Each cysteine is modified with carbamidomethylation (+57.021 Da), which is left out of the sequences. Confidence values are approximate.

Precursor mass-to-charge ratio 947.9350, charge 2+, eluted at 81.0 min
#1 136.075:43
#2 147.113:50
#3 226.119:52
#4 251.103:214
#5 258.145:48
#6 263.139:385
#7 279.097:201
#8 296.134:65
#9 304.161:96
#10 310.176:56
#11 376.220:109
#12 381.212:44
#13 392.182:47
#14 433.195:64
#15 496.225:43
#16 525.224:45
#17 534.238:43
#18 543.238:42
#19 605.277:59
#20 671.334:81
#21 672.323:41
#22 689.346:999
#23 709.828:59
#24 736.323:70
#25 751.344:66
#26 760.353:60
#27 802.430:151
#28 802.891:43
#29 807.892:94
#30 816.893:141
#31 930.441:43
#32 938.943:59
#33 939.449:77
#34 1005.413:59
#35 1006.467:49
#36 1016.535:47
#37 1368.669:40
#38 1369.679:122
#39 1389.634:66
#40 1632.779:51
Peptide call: DYLNGDNSDVIPTDTQK (high)
Mods: none; Chemical formula: C79H123N21O33; Monoisotopic mass: 1893.8592 Da; Precursor error: -2.0 ppm; Share of listed intensity explained: 49%; Source protein: Uricase (NEMVEDRAFT_v1g175574, A7SYI1); Measured neutral mass: 1893.855 Da; Order not fixed by the main ion series: D1-Y2, N4-V10, P12-D14, T15-Q16
Peak annotations: y1 147.113, y3 376.220, y6 689.346, y7 802.430, b2 279.097, b3 392.182, y2-NH3 258.145, y6-H2O 671.334, y6-NH3 672.323, a2 251.103, PTDTQ internal 543.238, Y immonium 136.075

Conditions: Sample species: Nematostella vectensis. The proteins were cleaved with trypsin. Fragmentation was carried out by HCD, with Q Exactive as the instrument.